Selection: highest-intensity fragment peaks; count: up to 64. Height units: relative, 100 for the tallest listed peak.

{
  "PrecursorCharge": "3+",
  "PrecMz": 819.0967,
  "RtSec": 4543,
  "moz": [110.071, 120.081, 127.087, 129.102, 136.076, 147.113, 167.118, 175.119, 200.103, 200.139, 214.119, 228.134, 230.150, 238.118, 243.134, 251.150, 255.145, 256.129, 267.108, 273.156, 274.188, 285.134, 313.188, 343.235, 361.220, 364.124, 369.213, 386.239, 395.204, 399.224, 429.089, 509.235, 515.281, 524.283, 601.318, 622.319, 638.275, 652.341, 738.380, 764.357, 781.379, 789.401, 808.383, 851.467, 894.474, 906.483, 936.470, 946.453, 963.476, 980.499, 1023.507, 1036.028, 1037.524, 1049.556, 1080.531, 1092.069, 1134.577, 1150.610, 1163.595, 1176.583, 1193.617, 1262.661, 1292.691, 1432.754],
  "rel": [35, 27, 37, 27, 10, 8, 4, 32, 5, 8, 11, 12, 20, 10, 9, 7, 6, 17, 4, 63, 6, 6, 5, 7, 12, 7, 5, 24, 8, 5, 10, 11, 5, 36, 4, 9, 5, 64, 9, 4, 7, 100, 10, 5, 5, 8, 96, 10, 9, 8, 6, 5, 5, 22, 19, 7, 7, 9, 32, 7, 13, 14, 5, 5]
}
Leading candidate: [Carbamyl]-TKLEEHLEGIVNIFHQYSVR (98%)
PTMs: carbamylation on the N-terminus | Chemical formula: C110H171N31O33 | Monoisotopic mass: 2454.2656 Da | Error: +1.1 ppm | Bond coverage: 18 of 19 | Taxon: Homo sapiens | Observed mass: 2454.268 Da
Peak labels: 175.12 y1, 274.19 y2, 361.22 y3, 524.28 y4, 652.34 y5, 789.40 y6, 395.20 y6++, 936.47 y7, 1049.56 y8, 1163.60 y9, 1262.66 y10, 906.48 y15++, 1092.07 y18++, 273.16 b2, 386.24 b3, 515.28 b4, 781.38 b6, 894.47 b7, 1023.51 b8, 1080.53 b9, 1193.62 b10, 1292.69 b11, 255.15 b2-H2O, 256.13 b2-NH3, 369.21 b3-NH3, 764.36 b6-NH3, 1176.58 b10-NH3, 200.14 internal NI-CO, 214.12 internal VN, 228.13 internal NI, 243.13 internal LE, 251.15 internal HL, 267.11 internal EH, 285.13 internal FH, 399.22 internal EGIV, 509.24 internal LEEH, 110.07 immonium H, 120.08 immonium F, 136.08 immonium Y

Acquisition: The sample was prepared from Homo sapiens. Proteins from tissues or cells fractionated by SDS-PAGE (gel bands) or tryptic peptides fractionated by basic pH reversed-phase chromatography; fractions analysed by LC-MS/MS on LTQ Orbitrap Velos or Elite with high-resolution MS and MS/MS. Experimental condition: clinical group: histologically normal; time: adult; material: monocytes; extract: SDS-PAGE gel protein fractionation; method: gel fractionation, LTQ Orbitrap Velos; fraction: 01. Cleaved with trypsin. The data were collected using HCD fragmentation.